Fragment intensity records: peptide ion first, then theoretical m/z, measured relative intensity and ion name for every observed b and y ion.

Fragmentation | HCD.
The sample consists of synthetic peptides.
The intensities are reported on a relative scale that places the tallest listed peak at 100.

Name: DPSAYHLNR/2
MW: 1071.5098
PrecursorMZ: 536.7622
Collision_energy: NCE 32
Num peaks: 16
175.119 11 y1
213.087 17 b2
270.156 11 y4++
289.162 10 y2
300.119 15 b3
351.688 12 y5++
371.156 4 b4
387.206 14 y6++
402.246 24 y3
430.722 32 y7++
479.249 100 y8++
539.305 56 y4
671.278 3 b6
702.368 63 y5
773.405 47 y6
860.437 72 y7

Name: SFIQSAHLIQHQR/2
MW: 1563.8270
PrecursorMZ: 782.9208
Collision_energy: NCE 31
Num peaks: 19
175.119 28 y1
235.108 57 b2
303.178 29 y2
348.192 15 b3
440.236 32 y3
466.265 26 y7++
545.299 13 y9++
568.295 60 y4
609.329 22 y10++
665.871 57 y11++
681.379 70 y5
771.378 29 b7
794.463 67 y6
884.462 18 b8
931.522 71 y7
997.547 25 b9
1002.559 26 y8
1089.591 100 y9
1217.650 45 y10

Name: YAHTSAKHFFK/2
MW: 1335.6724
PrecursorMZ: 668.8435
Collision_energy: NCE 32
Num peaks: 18
147.113 29 y1
235.108 18 b2
294.181 53 y2
372.167 74 b3
441.250 26 y3
448.722 15 b8++
473.214 15 b4
522.257 26 b9++
551.793 100 y9++
578.309 53 y4
587.312 26 y10++
595.791 35 b10++
706.404 12 y5
777.441 15 y6
864.473 44 y7
896.437 76 b8
965.520 79 y8
1102.579 12 y9

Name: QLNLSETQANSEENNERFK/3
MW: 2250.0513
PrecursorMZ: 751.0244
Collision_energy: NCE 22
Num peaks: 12
242.150 15 b2
356.193 4 b3
469.277 4 b4
633.789 4 y10++
669.308 9 y11++
733.337 13 y12++
783.861 26 y13++
848.382 32 y14++
891.898 100 y15++
948.440 23 y16++
1005.462 51 y17++
1062.004 4 y18++

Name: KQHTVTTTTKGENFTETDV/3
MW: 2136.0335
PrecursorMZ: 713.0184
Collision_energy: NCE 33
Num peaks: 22
118.086 69 y1
233.113 100 y2
257.161 16 b2
297.672 15 b5++
334.161 38 y3
348.195 15 b6++
394.220 31 b3
398.719 12 b7++
495.267 23 b4
594.336 43 b5
656.846 24 b12++
695.383 35 b6
713.868 53 b13++
787.402 50 b14++
796.431 21 b7
837.926 28 b15++
897.479 12 b8
902.447 31 b16++
952.971 10 b17++
998.527 10 b9
1010.485 26 b18++
1126.621 9 b10

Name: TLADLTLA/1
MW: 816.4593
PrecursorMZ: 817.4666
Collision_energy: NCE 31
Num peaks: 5
215.139 95 b2
286.176 31 b3
401.203 100 b4
514.287 28 b5
615.335 47 b6

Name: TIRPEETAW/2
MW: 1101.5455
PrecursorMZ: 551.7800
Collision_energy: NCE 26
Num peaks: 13
205.097 75 y1
215.139 3 b2
276.134 18 y2
371.240 8 b3
377.182 2 y3
414.217 6 b7++
449.735 6 b8++
597.336 3 b5
726.378 11 b6
732.320 3 y6
827.426 24 b7
888.421 6 y7
898.463 100 b8

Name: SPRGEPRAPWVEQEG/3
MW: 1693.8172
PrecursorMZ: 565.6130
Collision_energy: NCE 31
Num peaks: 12
185.092 1 b2
205.082 6 y2
333.140 3 y3
390.709 3 b7++
426.228 3 b8++
474.754 1 b9++
527.257 8 b5
567.794 39 b10++
617.328 81 b11++
681.849 100 b12++
745.879 71 b13++
810.400 2 b14++

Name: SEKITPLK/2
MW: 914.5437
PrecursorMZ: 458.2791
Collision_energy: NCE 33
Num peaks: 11
147.113 100 y1
217.082 17 b2
260.197 19 y2
328.684 10 b6++
350.242 27 y6++
357.250 66 y3
559.309 33 b5
571.381 37 y5
656.361 27 b6
699.476 47 y6
769.445 13 b7

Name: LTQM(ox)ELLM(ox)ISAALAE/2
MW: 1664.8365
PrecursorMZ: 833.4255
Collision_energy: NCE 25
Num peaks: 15
148.060 50 y1
219.098 95 y2
332.182 50 y3
343.198 40 b3
403.219 20 y4
490.233 30 b4
561.288 40 y6
619.276 30 b5
732.360 35 b6
845.444 45 b7
992.479 95 b8
1105.563 70 b9
1192.595 20 b10
1263.632 15 b11
1334.669 100 b12

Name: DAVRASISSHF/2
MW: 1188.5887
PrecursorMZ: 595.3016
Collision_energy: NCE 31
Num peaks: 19
166.086 2 y1
187.071 3 b2
286.140 2 b3
303.145 39 y2
390.177 9 y3
442.241 4 b4
477.209 9 y4
502.270 1 y9++
512.762 46 b10++
537.788 26 y10++
590.293 2 y5
600.310 3 b6
677.325 3 y6
713.394 12 b7
748.362 5 y7
800.426 23 b8
887.458 100 b9
904.464 2 y8
1024.517 3 b10

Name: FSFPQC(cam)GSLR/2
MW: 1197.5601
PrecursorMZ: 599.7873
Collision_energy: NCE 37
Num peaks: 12
175.119 15 y1
235.108 13 b2
288.203 4 y2
360.677 1 y6++
409.203 41 y7++
432.257 11 y4
482.737 2 y8++
592.287 31 y5
720.346 25 y6
817.398 100 y7
964.467 13 y8
1051.499 9 y9

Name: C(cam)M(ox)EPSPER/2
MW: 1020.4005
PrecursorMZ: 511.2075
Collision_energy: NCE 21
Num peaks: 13
175.119 8 y1
293.153 2 y5++
308.073 33 b2
357.674 2 y6++
401.214 14 y3
431.192 3 y7++
437.116 52 b3
488.246 5 y4
534.169 1 b4
585.299 100 y5
621.201 6 b5
714.342 54 y6
847.296 6 b7